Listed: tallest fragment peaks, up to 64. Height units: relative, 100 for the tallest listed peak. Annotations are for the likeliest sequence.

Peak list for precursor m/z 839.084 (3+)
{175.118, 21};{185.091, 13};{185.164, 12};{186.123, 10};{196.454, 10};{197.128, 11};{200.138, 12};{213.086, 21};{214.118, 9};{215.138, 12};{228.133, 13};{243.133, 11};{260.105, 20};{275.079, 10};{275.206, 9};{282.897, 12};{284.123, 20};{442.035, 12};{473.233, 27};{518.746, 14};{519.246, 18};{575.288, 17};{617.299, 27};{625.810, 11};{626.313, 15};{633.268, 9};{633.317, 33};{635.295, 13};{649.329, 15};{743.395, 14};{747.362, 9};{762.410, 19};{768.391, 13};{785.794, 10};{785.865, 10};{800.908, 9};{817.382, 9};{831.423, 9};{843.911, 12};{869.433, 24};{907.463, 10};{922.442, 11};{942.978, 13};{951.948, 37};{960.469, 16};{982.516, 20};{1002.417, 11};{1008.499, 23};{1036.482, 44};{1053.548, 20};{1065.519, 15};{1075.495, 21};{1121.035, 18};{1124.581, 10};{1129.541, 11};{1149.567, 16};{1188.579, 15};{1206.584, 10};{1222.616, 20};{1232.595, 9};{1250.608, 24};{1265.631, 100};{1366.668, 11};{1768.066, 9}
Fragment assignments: 275.206 = y2, 768.391 = y6, 869.433 = y7, 982.516 = y8, 1053.548 = y9, 1265.631 = y11, 633.317 = y11++, 1366.668 = y12, 649.329 = b5, 762.410 = b6, 922.442 = b7, 1036.482 = b8, 518.746 = b8++, 1149.567 = b9, 575.288 = b9++, 1250.608 = b10, 625.810 = b10++, 1121.035 = b19++, 1232.595 = b10-H2O, 617.299 = b10-NH3++, 1222.616 = a10, 185.091 = int(PD-CO), 197.128 = int(LT-H2O), 200.138 = int(NL-CO), 213.086 = int(PD), 215.138 = int(LT), 228.133 = int(NL), 243.133 = int(LE), 275.079 = int(C(+57.02)N), 284.123 = int(PDA), 519.246 = b8++ M+1, 626.313 = b10++ M+1
Peptide: YSRLEIC(+57.02)NLTPDALTSNEYKK (confidence 99%)
PTMs: carbamidomethylation on C7
Formula: C109H175N29O37S
Calculated monoisotopic mass: 2514.2424 Da
Explained intensity: 59%
Source protein: Calpain-2 catalytic subunit (LOC115597147, A0A671YMV5)
Measured neutral mass: 2514.230 Da

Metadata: This sample is of Sparus aurata origin. Experimental condition: material: skin mucus; treatment: hypoxia. Proteolysis: trypsin. Which instrument? Q Exactive.